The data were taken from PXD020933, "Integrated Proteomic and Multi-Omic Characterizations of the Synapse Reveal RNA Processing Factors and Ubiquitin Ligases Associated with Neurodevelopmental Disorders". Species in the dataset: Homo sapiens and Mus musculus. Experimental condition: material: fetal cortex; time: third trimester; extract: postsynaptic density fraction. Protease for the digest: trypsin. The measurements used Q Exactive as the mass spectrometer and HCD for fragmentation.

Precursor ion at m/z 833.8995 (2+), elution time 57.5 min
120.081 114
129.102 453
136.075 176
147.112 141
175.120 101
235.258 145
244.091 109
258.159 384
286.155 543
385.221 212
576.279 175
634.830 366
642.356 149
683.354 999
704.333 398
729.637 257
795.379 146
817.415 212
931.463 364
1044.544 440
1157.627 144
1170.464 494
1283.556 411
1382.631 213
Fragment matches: y1 +R = 175.120 | y5 = 576.279 | y6 +Q = 704.333 | y7 +I = 817.415 | y8 +N = 931.463 | y9 +L = 1044.544 | y10 +I = 1157.627 | y2-NH3 = 286.155 | imm Y = 136.075
Candidate sequences:
1. GYEC(cam)ILNIQGSEQR (0.99)
Modifications: carbamidomethylation on C4
Calculated monoisotopic mass: 1665.7781 Da
Precursor error: +3.8 ppm
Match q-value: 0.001
From protein: Plexin-A4 (PLXNA4, Q9HCM2)
Protein positions: 736-749
Neutral mass: 1665.784 Da
Residues whose order the peaks leave open: G1-C4, G10-Q13